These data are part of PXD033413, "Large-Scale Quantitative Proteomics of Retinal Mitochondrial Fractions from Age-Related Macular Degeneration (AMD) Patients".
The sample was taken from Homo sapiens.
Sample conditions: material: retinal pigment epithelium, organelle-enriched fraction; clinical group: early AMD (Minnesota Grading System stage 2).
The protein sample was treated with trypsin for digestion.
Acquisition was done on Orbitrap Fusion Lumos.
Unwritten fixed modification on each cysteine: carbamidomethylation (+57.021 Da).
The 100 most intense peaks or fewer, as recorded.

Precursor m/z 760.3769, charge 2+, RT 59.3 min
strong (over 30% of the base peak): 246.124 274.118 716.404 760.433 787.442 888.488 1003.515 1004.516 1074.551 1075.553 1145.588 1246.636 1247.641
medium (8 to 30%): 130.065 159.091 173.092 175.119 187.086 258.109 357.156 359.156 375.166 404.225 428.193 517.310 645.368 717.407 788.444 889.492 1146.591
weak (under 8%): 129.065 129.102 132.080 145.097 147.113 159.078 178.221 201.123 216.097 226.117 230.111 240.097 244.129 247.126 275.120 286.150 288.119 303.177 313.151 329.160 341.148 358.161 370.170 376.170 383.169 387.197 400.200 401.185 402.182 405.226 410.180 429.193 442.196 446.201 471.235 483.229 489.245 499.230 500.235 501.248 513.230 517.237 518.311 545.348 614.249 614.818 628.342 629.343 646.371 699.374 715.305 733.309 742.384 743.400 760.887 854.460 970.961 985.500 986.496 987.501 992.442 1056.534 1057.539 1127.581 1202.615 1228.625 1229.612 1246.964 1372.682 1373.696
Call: SWTAADTAAQITQR (0.99)
Mods: none
Elemental formula: C64H102N20O23
Calculated monoisotopic mass: 1518.7427 Da
Error: -2.3 ppm
Intensity explained: 80%
Bond coverage: 12 of 13
Stretches of unproven order: S1-W2
Fragment matches:
mz,ion
1003.52,y9
1074.55,y10
1246.64,y12
1145.59,y11
888.49,y8
274.12,b2
716.40,y6
246.12,a2
787.44,y7
1075.55,y10 iso1
1004.52,y9 iso1
1247.64,y12 iso1
1146.59,y11 iso1
404.23,y3
645.37,y5
428.19,b4-H2O
357.16,b3-H2O
889.49,y8 iso1
375.17,b3
517.31,y4
175.12,y1
717.41,y6 iso1
788.44,y7 iso1
173.09,internal-TA
359.16,internal-TAAD
258.11,internal-AAD
159.09,immonium W
145.10,internal-TA-CO
499.23,b5-H2O
303.18,y2
1228.63,y12-H2O
446.20,b4
985.50,y9-H2O
986.50,y9-H2O iso1
244.13,internal-TAA
1229.61,y12-NH3
275.12,b2 iso1
1056.53,y10-H2O
1127.58,y11-H2O
1057.54,y10-H2O iso1
646.37,y5 iso1
247.13,a2 iso1
286.15,y2-NH3
614.82,y12-H2O 2+
226.12,internal-TAA-H2O
517.24,b5
358.16,b3-H2O iso1
733.31,b7
699.37,y6-NH3
387.20,y3-NH3
489.25,a5
405.23,y3 iso1
429.19,b4-H2O iso1
230.11,internal-TQ
376.17,b3 iso1
987.50,y9-H2O iso2
518.31,y4 iso1
288.12,internal-ADT
628.34,y5-NH3
500.24,b5-H2O iso1
715.31,b7-H2O